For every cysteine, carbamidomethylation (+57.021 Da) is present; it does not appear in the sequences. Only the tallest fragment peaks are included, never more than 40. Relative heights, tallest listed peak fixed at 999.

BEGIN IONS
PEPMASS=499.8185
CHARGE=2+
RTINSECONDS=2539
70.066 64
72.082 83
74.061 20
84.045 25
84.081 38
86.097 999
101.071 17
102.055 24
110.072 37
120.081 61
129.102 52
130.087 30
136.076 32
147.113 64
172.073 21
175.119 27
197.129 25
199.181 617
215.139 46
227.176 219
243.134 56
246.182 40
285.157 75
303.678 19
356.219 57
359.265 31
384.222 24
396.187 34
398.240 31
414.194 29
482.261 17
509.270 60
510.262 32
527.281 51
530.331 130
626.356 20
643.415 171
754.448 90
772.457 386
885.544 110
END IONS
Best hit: LLELGNLVK [firm]
Chemical formula: C46H83N11O13
Theoretical neutral mass: 997.6172 Da
Error: +5.3 ppm
Intensity explained: 86%
Bond coverage: 7 of 8
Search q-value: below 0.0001
Ion assignments: 86.10: immonium L/I, 199.18: a2, 772.46: y7, 227.18: b2, 643.42: y6, 530.33: y5, 885.54: y8, 754.45: y7-H2O, 72.08: immonium V, 285.16: LGN internal, 147.11: y1, 356.22: b3, 243.13: LE internal, 129.10: y1-H2O, 215.14: LE-CO internal, 246.18: y2, 84.08: immonium K-NH3, 359.27: y3, 398.24: LGNL internal, 130.09: y1-NH3, 84.05: immonium E-H2O, 102.06: immonium E, 384.22: GNLV internal, 172.07: GN internal

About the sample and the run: Sample from Burkholderia sp. H5.7(2011). Sample conditions: strain: SRS-46; genome: SAMN08567954; material: cells; treatment: uranyl nitrate; dose: 1000 µM uranium; time: 1 day; medium: 4 M medium with 0.04% yeast extract. Digestion enzyme: trypsin. MS instrument: Q Exactive.